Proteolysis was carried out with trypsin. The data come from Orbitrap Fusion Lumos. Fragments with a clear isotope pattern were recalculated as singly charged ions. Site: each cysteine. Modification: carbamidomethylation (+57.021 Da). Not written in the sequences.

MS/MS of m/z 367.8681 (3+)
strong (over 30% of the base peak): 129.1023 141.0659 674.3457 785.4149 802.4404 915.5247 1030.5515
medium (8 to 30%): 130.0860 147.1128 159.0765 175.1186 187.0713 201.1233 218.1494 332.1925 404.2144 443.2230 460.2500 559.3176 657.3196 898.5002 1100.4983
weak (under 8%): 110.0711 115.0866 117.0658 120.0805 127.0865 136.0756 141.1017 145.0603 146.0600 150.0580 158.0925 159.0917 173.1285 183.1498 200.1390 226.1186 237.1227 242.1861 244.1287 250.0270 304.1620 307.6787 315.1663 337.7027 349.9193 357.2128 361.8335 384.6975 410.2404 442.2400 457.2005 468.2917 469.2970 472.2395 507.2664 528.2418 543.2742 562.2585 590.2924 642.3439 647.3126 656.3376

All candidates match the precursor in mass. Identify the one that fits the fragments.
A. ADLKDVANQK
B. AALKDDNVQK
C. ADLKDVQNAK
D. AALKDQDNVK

It's C: ADLKDVQNAK. Matched b and y ions per candidate: 10 for A, 2 for B, 12 for C and 2 for D.

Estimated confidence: confident, 99%
Ions assigned: y1-H2O (129.1023), y1-NH3 (130.0860), y1 (147.1128), a2 (159.0765), b2 (187.0713), y2-H2O (200.1390), y2-NH3 (201.1233), y2 (218.1494), int. LK (242.1861), int. KD (244.1287), y3-NH3 (315.1663), y3 (332.1925), int. DLK (357.2128), b4-H2O (410.2404), y4-H2O (442.2400), y4-NH3 (443.2230), int. DVQN (457.2005), y4 (460.2500), int. DLKD (472.2395), y9-NH3²⁺ (507.2664), b5 (543.2742), y5 (559.3176), b6 (642.3439), y6-H2O (656.3376), y6-NH3 (657.3196), y6 (674.3457), y7-NH3 (785.4149), y7 (802.4404), y8-NH3 (898.5002), y8 (915.5247), y9 (1030.5515)